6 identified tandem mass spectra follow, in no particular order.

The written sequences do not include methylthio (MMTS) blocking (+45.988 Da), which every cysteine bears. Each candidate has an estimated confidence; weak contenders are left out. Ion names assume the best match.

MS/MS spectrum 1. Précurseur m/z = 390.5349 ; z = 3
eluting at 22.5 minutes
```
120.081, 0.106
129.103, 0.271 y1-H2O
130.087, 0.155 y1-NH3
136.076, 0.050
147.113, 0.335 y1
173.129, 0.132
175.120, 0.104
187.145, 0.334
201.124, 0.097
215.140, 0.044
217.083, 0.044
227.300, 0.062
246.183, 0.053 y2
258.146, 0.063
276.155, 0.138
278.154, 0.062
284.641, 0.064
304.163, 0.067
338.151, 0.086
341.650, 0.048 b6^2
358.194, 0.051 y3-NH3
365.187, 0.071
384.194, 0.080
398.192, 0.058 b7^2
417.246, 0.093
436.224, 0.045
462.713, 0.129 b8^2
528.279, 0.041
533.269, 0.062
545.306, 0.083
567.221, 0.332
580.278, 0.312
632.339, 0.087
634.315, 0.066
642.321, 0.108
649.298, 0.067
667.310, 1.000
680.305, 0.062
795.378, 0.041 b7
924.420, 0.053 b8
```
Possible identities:
  HGRDESIEVK (fairly confident, 90%)
Molecular formula: C48H80N16O18; Cleavages seen: 4 of 9; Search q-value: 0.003; Measured neutral mass: 1168.583 Da

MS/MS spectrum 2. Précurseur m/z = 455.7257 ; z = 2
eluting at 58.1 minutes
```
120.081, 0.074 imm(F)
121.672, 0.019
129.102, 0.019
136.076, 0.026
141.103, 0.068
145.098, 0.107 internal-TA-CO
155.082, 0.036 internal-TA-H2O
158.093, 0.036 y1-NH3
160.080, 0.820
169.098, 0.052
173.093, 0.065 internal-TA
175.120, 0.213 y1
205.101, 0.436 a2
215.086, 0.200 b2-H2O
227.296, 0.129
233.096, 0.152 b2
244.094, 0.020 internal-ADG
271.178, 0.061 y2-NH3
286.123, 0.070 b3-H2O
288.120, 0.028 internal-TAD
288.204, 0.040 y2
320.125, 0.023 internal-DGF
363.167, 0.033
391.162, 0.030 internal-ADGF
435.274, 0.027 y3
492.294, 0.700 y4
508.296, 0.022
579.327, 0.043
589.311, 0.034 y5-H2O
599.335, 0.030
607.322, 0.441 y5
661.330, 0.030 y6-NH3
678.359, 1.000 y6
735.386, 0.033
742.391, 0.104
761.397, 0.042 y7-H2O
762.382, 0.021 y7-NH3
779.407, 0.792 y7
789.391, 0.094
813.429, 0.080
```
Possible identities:
  MTADGFIR (confident, 99%)
Molecular formula: C39H63N11O12S; Cleavages seen: 7 of 7; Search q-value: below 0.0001; Measured neutral mass: 909.437 Da

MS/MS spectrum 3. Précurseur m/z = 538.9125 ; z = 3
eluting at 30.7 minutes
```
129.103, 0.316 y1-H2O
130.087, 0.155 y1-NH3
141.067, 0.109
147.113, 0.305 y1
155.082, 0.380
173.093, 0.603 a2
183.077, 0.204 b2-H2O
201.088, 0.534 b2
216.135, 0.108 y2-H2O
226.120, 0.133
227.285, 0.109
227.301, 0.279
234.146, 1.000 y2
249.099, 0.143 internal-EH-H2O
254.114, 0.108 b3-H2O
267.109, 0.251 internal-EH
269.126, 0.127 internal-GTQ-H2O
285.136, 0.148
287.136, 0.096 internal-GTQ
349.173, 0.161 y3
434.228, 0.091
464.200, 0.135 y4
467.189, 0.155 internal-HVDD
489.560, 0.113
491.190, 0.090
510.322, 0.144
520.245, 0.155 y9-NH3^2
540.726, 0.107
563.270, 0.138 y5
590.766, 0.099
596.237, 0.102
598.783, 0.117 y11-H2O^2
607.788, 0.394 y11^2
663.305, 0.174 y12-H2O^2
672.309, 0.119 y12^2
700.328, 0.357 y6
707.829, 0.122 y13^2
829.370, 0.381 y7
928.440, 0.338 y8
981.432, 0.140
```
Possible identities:
  EAAEGTQVEHVDDSK (confident, 99%)
Molecular formula: C65H103N19O29; Cleavages seen: 11 of 14; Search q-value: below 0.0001; Measured neutral mass: 1613.716 Da

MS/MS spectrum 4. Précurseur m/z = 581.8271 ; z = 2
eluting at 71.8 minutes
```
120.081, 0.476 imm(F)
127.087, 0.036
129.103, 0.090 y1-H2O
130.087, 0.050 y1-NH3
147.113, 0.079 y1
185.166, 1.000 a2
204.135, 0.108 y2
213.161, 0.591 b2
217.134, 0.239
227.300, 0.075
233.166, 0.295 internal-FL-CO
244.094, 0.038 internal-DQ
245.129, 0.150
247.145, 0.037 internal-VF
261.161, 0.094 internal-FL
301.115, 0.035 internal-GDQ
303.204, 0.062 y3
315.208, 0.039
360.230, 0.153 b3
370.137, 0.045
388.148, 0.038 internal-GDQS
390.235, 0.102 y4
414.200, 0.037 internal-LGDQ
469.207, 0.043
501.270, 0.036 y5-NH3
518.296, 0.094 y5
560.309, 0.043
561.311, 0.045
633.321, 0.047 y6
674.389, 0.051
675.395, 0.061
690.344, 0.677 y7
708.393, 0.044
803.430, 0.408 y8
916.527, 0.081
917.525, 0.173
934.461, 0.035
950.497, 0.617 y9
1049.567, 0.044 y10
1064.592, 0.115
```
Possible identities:
  LVFLGDQSVGK (confident, 99%)
Molecular formula: C53H87N13O16; Cleavages seen: 10 of 10; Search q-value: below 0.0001; Measured neutral mass: 1161.640 Da

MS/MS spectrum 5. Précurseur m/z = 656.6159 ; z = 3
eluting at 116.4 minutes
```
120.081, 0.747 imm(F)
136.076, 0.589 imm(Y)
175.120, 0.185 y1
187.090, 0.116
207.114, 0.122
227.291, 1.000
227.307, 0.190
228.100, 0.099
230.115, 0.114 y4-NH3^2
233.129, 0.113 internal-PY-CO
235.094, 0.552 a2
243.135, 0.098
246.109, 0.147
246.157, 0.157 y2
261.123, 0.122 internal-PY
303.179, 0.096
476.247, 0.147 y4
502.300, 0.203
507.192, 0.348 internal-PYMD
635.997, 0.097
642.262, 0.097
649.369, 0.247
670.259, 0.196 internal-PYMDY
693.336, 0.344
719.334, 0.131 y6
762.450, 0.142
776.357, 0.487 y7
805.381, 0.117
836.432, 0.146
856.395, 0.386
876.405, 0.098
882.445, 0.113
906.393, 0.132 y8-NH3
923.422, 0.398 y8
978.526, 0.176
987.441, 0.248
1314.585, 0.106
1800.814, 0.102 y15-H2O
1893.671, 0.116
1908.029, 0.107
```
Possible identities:
  CLPYMDYIFGNETEAR (fairly confident, 90%)
Molecular formula: C86H126N20O27S3; Cleavages seen: 6 of 15; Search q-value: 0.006; Measured neutral mass: 1966.826 Da

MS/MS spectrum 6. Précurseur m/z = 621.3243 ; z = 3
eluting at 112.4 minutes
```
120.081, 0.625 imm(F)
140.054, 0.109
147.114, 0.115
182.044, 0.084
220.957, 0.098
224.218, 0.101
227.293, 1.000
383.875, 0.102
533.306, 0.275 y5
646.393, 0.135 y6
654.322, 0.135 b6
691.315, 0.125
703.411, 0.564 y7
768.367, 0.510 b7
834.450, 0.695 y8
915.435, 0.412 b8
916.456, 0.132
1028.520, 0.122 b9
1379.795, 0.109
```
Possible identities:
  DRAPVDNFIMGLASSIR (fairly confident, 90%)
Molecular formula: C80H132N24O25S; Cleavages seen: 7 of 16; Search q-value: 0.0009; Measured neutral mass: 1860.951 Da

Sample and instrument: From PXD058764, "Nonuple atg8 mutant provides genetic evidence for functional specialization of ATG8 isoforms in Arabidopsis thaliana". The biological source of the sample is Arabidopsis thaliana. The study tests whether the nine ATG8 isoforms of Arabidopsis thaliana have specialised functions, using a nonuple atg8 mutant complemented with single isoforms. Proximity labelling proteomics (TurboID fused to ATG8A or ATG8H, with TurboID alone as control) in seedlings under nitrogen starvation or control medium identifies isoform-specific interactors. Sample details: strain: Col-0; material: seedlings, 7-day-old; extract: streptavidin pull-down of biotinylated proteins, on-bead trypsin digest. The protease used was trypsin. Note that the data were acquired on Orbitrap Exploris 480 with HCD fragmentation.